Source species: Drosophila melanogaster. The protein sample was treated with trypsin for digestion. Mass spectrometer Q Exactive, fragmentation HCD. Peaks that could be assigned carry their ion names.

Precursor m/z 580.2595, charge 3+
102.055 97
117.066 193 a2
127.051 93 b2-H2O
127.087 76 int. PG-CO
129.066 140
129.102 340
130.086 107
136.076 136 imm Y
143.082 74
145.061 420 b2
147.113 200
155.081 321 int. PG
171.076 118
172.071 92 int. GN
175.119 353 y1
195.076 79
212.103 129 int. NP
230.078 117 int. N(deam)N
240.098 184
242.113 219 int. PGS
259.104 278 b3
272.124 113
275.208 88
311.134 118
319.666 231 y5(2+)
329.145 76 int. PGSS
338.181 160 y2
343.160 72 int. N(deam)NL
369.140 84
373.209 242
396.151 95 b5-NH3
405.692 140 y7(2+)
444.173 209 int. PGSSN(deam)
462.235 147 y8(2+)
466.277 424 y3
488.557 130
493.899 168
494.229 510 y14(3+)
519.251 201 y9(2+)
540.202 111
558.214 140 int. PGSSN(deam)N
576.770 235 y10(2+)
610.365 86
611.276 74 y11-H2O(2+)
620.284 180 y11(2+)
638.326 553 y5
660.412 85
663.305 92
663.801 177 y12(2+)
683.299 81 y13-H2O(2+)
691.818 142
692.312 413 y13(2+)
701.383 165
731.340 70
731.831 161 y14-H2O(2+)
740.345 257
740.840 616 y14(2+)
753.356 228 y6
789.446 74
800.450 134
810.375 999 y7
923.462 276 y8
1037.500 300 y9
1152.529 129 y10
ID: SGNPGSSN(deam)NLGDGDKYR
Posterior probability: 95%
Alternatives: -
Modifications: deamidation on N8 | Mass error: +0.7 ppm | Intensity explained: 73% | Cleavages seen: 14 of 16 | Protein's organism: Drosophila melanogaster | Observed mass: 1737.757 Da | Residues the ladder does not order: S1-G2, G13-D14